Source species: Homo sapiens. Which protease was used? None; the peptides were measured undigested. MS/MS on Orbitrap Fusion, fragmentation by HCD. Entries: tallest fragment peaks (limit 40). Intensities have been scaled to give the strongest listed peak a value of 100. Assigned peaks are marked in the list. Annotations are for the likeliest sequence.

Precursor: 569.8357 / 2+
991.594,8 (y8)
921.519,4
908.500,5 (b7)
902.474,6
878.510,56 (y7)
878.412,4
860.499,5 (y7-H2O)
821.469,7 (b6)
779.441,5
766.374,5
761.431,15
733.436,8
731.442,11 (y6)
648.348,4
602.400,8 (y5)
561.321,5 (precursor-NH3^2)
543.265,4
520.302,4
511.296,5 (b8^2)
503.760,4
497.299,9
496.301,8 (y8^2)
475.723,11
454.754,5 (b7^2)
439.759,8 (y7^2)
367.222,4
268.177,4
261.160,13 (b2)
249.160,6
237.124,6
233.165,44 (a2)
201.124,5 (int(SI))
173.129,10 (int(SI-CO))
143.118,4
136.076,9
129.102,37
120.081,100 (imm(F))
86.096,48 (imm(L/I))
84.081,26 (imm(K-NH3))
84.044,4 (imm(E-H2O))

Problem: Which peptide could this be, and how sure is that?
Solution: FLFERKSIV
Probability: 99%

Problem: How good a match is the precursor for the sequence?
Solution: The calculated m/z equals 569.8346; accordingly, the error equals +1.9 ppm.

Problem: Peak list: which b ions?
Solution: b2, b6, b7 and b8.

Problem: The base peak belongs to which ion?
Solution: m/z 120.081 = imm(F); the immonium ion of phenylalanine.